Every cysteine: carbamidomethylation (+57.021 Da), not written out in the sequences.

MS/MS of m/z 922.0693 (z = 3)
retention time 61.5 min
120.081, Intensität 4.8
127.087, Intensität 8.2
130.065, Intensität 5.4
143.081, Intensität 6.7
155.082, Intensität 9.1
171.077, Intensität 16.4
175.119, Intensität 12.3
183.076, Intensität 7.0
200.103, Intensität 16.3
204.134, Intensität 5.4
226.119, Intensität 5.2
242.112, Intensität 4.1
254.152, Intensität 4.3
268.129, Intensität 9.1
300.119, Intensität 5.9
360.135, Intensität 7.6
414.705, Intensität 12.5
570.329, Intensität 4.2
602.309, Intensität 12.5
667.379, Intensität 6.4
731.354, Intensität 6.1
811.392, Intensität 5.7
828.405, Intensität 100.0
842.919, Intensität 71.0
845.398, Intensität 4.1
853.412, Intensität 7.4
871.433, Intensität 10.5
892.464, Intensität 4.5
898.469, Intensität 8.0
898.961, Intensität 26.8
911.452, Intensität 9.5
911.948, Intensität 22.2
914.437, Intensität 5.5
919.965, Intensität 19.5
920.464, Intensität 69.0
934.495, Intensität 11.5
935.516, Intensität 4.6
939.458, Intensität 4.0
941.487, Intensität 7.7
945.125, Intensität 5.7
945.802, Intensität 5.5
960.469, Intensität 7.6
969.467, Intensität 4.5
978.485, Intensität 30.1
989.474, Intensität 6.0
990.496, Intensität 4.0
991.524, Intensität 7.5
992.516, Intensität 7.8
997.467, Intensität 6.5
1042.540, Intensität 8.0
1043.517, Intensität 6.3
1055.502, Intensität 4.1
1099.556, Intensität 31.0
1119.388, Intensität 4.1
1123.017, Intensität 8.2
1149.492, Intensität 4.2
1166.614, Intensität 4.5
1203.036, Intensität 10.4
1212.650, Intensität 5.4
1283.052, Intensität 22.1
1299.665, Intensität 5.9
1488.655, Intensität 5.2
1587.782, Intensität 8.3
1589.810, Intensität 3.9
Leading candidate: AQCCCEPGRCWSIGTIPEACPVR
Conf.: 99%
Mods: only the fixed ones; Elemental formula: C112H178N36O36S5; Monoisotopic mass: 2763.1808 Da; Species: Mus musculus; Neutral mass: 2763.186 Da; Order not fixed by the main ion series: A1-Q2, C5-E6, P7-W11, A19-V22
Peak assignments:
175.119: y1
602.309: y5
731.354: y6
828.405: y7
414.705: y7++
941.487: y8
1042.540: y9
1099.556: y10
1212.650: y11
1299.665: y12
978.485: y17++
1123.017: y19++
1203.036: y20++
1283.052: y21++
200.103: b2
360.135: b3
183.076: b2-NH3
127.087: internal-PG-CO
155.082: internal-PG

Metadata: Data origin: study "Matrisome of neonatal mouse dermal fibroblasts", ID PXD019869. The analysed material came from Mus musculus. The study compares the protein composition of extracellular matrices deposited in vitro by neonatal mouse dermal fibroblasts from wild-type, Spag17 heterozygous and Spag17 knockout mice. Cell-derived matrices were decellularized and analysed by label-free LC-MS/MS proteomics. Experimental condition: material: extracellular matrix deposited by neonatal dermal fibroblasts; genotype: wild type; extract: decellularized matrix, urea solubilized, deglycosylated, Lys-C/trypsin digest. Digestion protease: trypsin. The experiment used LTQ Orbitrap Velos as its mass spectrometer.